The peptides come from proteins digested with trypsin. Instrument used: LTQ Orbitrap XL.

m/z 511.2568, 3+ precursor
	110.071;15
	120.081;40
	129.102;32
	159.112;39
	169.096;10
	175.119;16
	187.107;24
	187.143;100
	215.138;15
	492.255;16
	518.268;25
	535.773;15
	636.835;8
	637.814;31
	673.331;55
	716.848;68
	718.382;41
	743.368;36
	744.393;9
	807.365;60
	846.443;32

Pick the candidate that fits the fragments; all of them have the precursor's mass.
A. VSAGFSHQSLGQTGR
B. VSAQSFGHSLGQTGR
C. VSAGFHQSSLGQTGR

(A)

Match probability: 0.99
Assigned peaks: 110.071 -> immonium H, 120.081 -> immonium F, 159.112 -> a2, 169.096 -> b2-H2O, 175.119 -> y1, 187.107 -> b2, 492.255 -> y9^2+, 518.268 -> y5, 535.773 -> y10^2+, 637.814 -> y12^2+, 673.331 -> y13^2+, 716.848 -> y14^2+, 718.382 -> y7, 846.443 -> y8